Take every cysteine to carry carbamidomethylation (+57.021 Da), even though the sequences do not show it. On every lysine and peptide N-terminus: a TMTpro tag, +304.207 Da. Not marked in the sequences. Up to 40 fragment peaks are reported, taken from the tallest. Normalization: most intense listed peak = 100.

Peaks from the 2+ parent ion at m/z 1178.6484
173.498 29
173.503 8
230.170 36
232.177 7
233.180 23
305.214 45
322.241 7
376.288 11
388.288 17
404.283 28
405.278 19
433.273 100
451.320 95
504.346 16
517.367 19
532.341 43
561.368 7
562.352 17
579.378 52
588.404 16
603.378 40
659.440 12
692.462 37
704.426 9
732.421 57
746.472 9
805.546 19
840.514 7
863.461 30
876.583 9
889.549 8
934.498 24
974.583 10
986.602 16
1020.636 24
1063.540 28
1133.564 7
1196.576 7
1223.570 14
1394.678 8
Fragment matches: 451.320: y1+ +K | 579.378: y2+ +Q | 692.462: y3+ +I | 805.546: y4+ +L | 876.583: y5+ +A | 1020.636: y7+ +GS | 433.273: b1+ +Q | 532.341: b2+ +V | 603.378: b3+ +A | 732.421: b4+ +E | 863.461: b5+ +M | 934.498: b6+ +A | 1063.540: b7+ +E | 1223.570: b8+ +C | 561.368: y2-H2O+ | 562.352: y2-NH3+ | 405.278: a1+ | 504.346: a2+ | 704.426: a4+ | 305.214: cleaved tag
Proposed sequence: QVAEMAECIGSALIQK
Match probability: 0.99
Close rivals: none
Error: +1.5 ppm; Backbone bonds with an ion: 14 of 15; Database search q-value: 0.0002; Protein match: Long-chain-fatty-acid--CoA ligase 1 (Acsl1, P18163); Protein's organism: Rattus norvegicus; Measured neutral mass: 2355.282 Da; Residues whose order the peaks leave open: G10-S11

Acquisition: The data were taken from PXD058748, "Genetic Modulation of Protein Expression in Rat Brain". Species of origin: Rattus norvegicus. The sample: material: whole brain. The digestion used trypsin. Instrument and fragmentation method: Orbitrap Fusion, HCD.